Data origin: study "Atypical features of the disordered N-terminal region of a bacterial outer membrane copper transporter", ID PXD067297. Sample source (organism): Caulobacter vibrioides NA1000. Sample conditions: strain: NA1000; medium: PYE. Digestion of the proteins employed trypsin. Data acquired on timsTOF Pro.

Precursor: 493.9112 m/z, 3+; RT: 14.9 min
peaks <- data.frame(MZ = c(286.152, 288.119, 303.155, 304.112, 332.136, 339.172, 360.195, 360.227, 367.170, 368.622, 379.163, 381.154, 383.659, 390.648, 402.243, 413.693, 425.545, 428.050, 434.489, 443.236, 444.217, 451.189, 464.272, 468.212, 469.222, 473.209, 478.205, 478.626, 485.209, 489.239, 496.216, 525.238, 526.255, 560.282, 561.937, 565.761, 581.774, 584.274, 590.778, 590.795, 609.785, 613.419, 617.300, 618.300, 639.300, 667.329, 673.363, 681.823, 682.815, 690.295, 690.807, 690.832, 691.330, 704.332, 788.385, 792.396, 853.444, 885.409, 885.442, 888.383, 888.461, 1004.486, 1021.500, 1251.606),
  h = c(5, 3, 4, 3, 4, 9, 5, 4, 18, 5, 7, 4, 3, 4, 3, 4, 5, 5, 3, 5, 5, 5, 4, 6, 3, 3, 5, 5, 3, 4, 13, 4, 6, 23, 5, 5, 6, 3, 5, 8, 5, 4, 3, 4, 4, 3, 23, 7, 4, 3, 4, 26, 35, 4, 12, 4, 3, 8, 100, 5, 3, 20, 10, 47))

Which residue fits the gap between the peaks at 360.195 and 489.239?
The separation is 129.044, consistent with glutamate (E) at residue mass 129.043.

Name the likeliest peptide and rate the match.
* VEASAHPDIAEGQR [secure, 99%]

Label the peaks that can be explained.
- 885.442: y8
- 1251.606: y12
- 691.330: y13^2+ M+1
- 690.832: y13^2+
- 673.363: y6
- 560.282: y5
- 1004.486: y9-H2O
- 367.170: int ASAH
- 788.385: y7
- 590.795: y11^2+
- 681.823: y13-H2O^2+
- 581.774: y11-H2O^2+
- 360.195: y3
- 286.152: y2-NH3
- 489.239: y4
- 617.300: y12-H2O^2+
- 288.119: int EAS

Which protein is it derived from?
DUF2855 domain-containing protein (CCNA_03186, A0A0H3CCH5), residues 96 to 109.

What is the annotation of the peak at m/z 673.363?
The peak at m/z 673.363 is the ion y6, which here means the last 6 residues (IAEGQR), charge 1+.

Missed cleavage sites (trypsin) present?
No missed sites.